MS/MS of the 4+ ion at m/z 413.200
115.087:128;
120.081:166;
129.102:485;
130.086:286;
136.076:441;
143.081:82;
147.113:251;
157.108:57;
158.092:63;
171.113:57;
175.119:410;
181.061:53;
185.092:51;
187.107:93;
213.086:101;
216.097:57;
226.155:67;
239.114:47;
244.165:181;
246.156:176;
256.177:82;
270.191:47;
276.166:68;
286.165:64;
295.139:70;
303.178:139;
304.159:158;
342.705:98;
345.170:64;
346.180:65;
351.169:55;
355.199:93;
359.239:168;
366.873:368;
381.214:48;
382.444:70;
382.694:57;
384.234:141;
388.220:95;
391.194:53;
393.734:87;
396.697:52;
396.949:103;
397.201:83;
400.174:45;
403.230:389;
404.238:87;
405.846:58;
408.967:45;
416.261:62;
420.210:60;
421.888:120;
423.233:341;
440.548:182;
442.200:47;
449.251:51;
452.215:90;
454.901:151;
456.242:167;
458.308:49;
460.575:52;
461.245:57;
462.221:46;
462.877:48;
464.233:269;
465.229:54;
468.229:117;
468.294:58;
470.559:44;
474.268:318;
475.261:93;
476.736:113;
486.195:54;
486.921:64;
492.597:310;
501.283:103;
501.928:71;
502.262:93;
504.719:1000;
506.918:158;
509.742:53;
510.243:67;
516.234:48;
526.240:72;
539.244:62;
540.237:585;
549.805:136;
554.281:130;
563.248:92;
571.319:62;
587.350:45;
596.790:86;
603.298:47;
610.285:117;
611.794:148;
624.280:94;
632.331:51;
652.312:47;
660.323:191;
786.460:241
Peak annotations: 175.119 y1 +R, 304.159 y2 +E, 403.230 y3 +V, 474.268 y4 +A, 571.319 y5 +P, 286.165 y5++, 345.170 b3 +RMG, 504.719 b9++, 540.237 b10++ +A, 624.280 b12++ +PA, 157.108 y1-H2O, 158.092 y1-NH3, 136.076 imm Y
Ranking:
1. RMGYGDRGDAPAVER [firm]
Formula: C67H108N24O23S
Calculated monoisotopic mass: 1648.7740 Da
Backbone bonds with an ion: 7 of 14
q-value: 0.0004
Residues whose order the peaks leave open: R1-G3, Y4-D9

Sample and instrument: Species of origin: Caulobacter vibrioides NA1000. Conditions of this sample: strain: NA1000; material: cells; genotype: wild type; time: exponential phase; medium: PYE; extract: SCX fraction, IMAC phosphopeptide enrichment. The peptides come from proteins digested with trypsin. Acquisition: HCD on Q Exactive.